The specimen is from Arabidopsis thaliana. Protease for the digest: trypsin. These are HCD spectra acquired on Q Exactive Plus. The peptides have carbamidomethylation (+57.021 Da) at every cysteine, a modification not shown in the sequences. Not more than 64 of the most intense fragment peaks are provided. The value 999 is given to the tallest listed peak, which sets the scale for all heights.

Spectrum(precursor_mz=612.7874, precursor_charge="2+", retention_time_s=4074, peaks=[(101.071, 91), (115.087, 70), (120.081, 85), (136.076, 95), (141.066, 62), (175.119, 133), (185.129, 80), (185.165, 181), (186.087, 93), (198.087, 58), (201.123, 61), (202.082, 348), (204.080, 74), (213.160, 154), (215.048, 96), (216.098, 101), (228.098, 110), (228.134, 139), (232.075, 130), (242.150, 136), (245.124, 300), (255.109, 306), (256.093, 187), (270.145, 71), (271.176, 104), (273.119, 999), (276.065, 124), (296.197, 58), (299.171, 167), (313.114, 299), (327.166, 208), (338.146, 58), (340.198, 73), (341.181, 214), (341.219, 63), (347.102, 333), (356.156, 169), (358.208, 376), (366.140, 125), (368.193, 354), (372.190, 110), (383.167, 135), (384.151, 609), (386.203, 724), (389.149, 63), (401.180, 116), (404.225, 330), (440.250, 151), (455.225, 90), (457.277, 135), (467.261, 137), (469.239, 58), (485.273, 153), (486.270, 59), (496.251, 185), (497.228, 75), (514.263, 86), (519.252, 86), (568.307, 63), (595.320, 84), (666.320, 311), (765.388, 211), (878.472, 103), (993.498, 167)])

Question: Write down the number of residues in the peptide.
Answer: Peptide length = 11 residues.

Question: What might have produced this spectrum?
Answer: ACDLVFDAASR
ID confidence: secure, 99%
Other contenders: nothing close

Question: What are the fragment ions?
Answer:
ion	m/z
Imm-F	120.081
y1	175.119
a2	204.080
b2	232.075
y2-NH3	245.124
b3	347.102
internal CDL	389.149
y4	404.225
y5	519.252
y6	666.320
y7	765.388
y8	878.472
y9	993.498

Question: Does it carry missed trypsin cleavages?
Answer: No missed cleavages.

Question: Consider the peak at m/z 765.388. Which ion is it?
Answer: m/z 765.388 is identified as y7, representing the last 7 residues (VFDAASR), charge 1+.

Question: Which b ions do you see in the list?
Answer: b2 and b3.

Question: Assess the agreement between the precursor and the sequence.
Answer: Taking 612.7875 as the calculated m/z, the error equals -0.2 ppm.